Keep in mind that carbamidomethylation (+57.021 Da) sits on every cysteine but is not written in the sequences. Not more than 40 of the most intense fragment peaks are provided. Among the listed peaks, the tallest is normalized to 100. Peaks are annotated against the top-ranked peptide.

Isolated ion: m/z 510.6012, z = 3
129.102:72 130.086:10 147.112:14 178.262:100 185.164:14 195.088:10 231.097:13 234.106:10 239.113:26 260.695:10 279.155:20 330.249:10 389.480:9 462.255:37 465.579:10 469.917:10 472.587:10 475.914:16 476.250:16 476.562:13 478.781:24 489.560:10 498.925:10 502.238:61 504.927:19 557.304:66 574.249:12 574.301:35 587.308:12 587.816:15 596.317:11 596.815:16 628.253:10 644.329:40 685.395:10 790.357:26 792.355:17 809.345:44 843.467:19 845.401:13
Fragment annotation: y_5^2+ at 279.16, y_13^3+ at 472.59, y_9^2+ at 478.78, prec-17^3+ at 504.93, y_5 at 557.30, b_5 at 574.25, y_12^2+ at 644.33, y_6 at 685.40, y_8 at 843.47, b_8 at 845.40
Match: NKDTDISAKPEGVR (probable)
Mass error: -1.8 ppm | Explained intensity: 26% | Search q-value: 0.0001 | Precursor neutral mass: 1528.782 Da

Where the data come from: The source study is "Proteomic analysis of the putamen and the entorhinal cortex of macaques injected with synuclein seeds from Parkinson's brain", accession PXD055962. Sample details: organism: Papio (baboon). The protease here was trypsin. Instrument used: Orbitrap Fusion Lumos. Fragmentation used: HCD.